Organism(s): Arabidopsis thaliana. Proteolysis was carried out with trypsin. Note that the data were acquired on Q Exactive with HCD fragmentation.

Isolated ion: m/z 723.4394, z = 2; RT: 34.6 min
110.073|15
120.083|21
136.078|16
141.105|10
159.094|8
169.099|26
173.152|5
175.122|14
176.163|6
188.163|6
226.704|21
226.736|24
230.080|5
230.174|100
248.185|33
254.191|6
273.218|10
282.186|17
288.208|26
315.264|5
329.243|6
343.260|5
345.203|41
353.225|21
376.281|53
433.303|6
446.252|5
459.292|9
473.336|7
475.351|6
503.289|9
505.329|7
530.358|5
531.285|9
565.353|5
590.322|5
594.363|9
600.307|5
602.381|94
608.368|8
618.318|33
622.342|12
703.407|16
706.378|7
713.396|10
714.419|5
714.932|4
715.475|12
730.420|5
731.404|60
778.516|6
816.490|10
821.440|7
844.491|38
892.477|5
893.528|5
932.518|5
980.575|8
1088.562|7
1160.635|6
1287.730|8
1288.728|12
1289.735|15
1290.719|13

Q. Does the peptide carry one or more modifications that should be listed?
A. Yes. What should be reported: a TMT 6/10/11-plex tag on the N-terminus and a TMT 6/10/11-plex tag on K8.

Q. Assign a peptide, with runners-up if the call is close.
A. (tmt)-DWSLIPEK(tmt) [firm, 99%]

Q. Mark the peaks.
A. 230.174: whole tag; 602.381: y(3); 731.404: b(4); 376.281: y(1); 345.203: b(1); 844.491: b(5); 618.318: b(3); 703.407: a(4); 713.396: b(4)-H2O; 816.490: a(5); 503.289: a(2); 531.285: b(2); 159.094: Imm-W; 505.329: y(2); 590.322: a(3); 600.307: b(3)-H2O

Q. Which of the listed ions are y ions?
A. y1, y2 and y3.

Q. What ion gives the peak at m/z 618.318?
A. m/z 618.318 is assigned as b(3), that is, the first 3 residues (DWS), charge 1+.